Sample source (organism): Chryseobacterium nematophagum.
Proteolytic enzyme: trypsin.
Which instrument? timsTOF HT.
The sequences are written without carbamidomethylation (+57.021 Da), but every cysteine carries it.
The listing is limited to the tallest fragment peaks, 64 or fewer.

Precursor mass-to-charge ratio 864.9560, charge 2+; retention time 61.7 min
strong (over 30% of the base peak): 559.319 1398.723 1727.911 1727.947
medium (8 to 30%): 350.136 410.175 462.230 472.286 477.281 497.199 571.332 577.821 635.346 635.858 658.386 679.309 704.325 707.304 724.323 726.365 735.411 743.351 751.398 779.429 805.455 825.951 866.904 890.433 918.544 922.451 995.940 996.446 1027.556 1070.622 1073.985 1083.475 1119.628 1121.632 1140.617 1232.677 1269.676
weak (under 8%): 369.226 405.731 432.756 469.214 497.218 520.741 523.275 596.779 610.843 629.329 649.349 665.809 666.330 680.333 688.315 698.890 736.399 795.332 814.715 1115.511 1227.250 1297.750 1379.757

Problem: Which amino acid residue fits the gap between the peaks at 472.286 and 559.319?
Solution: The peaks are 87.033 apart, matching serine (S) with residue mass 87.032.

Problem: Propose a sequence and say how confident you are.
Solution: DSFFINSLFVSTPVR
Chance of being right: 99%
Other contenders: n/a

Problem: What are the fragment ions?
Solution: 350.136 (b3), 462.230 (internal FINS), 472.286 (y4), 497.199 (b4), 559.319 (y5), 658.386 (y6), 707.304 (b6-NH3), 724.323 (b6), 805.455 (y7), 918.544 (y8), 1119.628 (y10), 1232.677 (y11), 1379.757 (y12)

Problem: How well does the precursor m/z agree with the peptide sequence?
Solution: Referenced to the computed m/z of 864.9514, the error is +5.3 ppm.

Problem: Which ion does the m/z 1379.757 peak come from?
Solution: That's y12 at m/z 1379.757, in other words the last 12 residues (FINSLFVSTPVR), charge 1+.

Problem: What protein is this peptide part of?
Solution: Acetyl-CoA hydrolase/transferase family protein (D1631_15120, A0A3M7THZ5), residues 66 to 80; it is shared, with other genes numbering 1.